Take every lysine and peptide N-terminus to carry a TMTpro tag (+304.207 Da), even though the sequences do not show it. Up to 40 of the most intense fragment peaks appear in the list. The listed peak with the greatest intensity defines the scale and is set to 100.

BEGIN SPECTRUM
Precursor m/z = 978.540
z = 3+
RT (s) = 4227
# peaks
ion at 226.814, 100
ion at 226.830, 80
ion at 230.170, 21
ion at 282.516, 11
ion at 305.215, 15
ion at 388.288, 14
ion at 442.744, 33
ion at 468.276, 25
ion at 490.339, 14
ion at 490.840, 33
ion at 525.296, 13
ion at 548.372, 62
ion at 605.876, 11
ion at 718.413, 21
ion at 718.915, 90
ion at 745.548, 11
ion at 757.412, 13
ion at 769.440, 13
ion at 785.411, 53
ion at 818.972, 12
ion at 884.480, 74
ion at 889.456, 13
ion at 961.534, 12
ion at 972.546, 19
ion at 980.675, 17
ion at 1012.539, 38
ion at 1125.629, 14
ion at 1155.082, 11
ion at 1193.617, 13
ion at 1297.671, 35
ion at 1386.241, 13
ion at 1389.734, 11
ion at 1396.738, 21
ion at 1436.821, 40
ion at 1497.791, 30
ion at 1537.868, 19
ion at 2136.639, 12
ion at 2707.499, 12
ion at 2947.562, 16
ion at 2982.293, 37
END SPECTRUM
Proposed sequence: YGPYVQLGDVTPEDDKPK
Estimated confidence: 99%
Modified residues: only the fixed ones
Elemental formula: C115[13C]21H212N24[15N]6O40
Monoisotopic mass: 2932.6004 Da
Share of listed intensity explained: 60%
Bond coverage: 11 of 17
Protein match: DNA topoisomerase 1 (topA, Q6MP96)
Position in protein: 688-705
Order not fixed by the main ion series: P3-Y4, G8-D9, P12-D15, P17-K18
Assignments: 305.215 is tag ion, 468.276 is b(1), 490.840 is y(3) 2+, 525.296 is b(2), 548.372 is y(2), 718.915 is y(7) 2+, 769.440 is y(8) 2+, 785.411 is b(4), 818.972 is y(9) 2+, 884.480 is b(5), 889.456 is PEDDK internal, 961.534 is y(12) 2+, 972.546 is precursor-H2O 3+, 980.675 is y(3), 1012.539 is b(6), 1125.629 is b(7), 1193.617 is b(16) 2+, 1297.671 is b(9), 1396.738 is b(10), 1436.821 is y(7), 1497.791 is b(11), 1537.868 is y(8)

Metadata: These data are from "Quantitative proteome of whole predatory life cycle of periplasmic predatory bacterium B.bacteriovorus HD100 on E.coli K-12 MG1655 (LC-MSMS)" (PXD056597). The sample material stems from Bdellovibrio bacteriovorus HD100. Sample conditions: strain: HD100 and K-12 MG1655; material: cell pellet; genotype: wild type; medium: Ca/HEPES buffer. Digestion was done with trypsin. Acquisition was done on Orbitrap Fusion Lumos.